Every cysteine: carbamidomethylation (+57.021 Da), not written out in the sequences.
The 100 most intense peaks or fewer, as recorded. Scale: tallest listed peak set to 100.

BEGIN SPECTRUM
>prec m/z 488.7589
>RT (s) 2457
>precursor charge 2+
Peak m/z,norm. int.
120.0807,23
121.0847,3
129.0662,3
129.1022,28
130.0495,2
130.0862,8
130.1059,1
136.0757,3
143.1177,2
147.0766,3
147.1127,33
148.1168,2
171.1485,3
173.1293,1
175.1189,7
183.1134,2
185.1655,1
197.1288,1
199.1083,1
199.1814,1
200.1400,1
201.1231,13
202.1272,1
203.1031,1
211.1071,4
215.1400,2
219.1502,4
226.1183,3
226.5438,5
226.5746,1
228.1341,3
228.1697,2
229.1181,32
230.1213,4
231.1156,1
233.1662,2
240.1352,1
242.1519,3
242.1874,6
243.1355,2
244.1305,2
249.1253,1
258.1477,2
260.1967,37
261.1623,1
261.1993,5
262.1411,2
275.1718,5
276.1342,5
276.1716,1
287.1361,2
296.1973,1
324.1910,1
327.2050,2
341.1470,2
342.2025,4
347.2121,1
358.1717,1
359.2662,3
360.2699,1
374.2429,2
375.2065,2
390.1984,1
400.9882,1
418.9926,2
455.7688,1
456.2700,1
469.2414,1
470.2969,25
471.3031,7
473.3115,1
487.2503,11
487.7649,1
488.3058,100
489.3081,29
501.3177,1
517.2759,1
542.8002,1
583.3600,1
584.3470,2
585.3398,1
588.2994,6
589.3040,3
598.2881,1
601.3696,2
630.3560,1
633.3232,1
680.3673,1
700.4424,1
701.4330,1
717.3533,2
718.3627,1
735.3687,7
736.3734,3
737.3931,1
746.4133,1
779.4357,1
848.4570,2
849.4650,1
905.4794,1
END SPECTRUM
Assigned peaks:
y1+: 147.11
y2+: 262.14
y3+: 390.20
y4++: 244.13
y5+: 588.30
y6+: 735.37
y7+: 848.46
y8+: 905.48
b2+: 129.07
b3+: 242.15
y1-H2O+: 129.10
y1-NH3+: 130.09
y4-H2O+: 469.24
y6-H2O+: 717.35
internal PQD: 341.15
Imm-F: 120.08
Imm-F isotope: 121.08
y1-H2O+ isotope: 130.11
y1+ isotope: 148.12
y5+ isotope: 589.30
y6-H2O+ isotope: 718.36
y6+ isotope: 736.37
y7+ isotope: 849.47
Sequence: AGLFTPQDK
Estimated confidence: 0.99
Modified residues: none
Molecular formula: C44H69N11O14
Monoisotopic mass: 975.5025 Da
Precursor mass error: +0.7 ppm
Cleavages seen: 8 of 8
Source protein: HD domain-containing protein (CBS1_01280, A0AAE5XAD1)
Residues: 66-74
Observed mass: 975.503 Da

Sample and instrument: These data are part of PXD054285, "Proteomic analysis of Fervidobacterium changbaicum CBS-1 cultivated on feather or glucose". Sample from Fervidobacterium changbaicum. Proteins were cut into peptides with trypsin. The mass spectrometer was Orbitrap Exploris 480.